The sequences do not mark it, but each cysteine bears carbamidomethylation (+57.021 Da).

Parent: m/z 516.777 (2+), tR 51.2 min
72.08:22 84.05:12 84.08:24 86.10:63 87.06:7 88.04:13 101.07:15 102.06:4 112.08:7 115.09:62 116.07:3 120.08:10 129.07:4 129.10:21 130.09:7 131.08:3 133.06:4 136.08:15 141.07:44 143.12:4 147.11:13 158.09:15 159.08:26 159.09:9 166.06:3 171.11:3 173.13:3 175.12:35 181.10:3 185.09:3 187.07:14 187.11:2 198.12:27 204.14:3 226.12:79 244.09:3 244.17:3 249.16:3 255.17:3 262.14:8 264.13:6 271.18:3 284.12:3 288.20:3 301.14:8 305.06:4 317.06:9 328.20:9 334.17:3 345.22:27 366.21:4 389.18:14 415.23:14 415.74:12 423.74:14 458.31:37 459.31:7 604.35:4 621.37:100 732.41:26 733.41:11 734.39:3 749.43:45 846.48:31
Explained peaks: {"y1": 175.12, "y2": 288.20, "y3": 345.22, "y4": 458.31, "y5": 621.37, "y6": 749.43, "y7": 846.48, "y7²⁺": 423.74, "b2": 187.07, "b3": 284.12, "y1-NH3": 158.09, "y2-NH3": 271.18, "y3-NH3": 328.20, "y5-NH3": 604.35, "y6-NH3": 732.41, "y7-NH3²⁺": 415.23, "a2": 159.08, "int(LG-CO)": 143.12, "int(LG)": 171.11, "int(PQ-CO)": 198.12, "int(PQ)": 226.12, "int(PQY)": 389.18, "imm(Q-NH3)": 84.05, "imm(L/I)": 86.10, "imm(D)": 88.04, "imm(Q)": 101.07, "imm(Y)": 136.08}
Proposed peptides:
  ADPQYLGLR (prob. 99%)
Modified residues: none; Molecular formula: C46H73N13O14; Calculated monoisotopic mass: 1031.5400 Da; Intensity explained: 65%; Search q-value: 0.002; From protein: Malic enzyme (Tb11.02.3130, Q385M3); Species: Trypanosoma brucei; Neutral mass: 1031.539 Da; Residues whose order the peaks leave open: A1-D2

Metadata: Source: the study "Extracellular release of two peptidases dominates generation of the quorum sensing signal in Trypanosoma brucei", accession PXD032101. Source species: Trypanosoma brucei. Sample details: material: culture supernatant (released proteins); medium: Creek's Minimal Medium without serum; time: stumpy form; extract: acetone-precipitated protein, in-gel trypsin digest. The digesting enzyme was trypsin. Instrument | Q Exactive.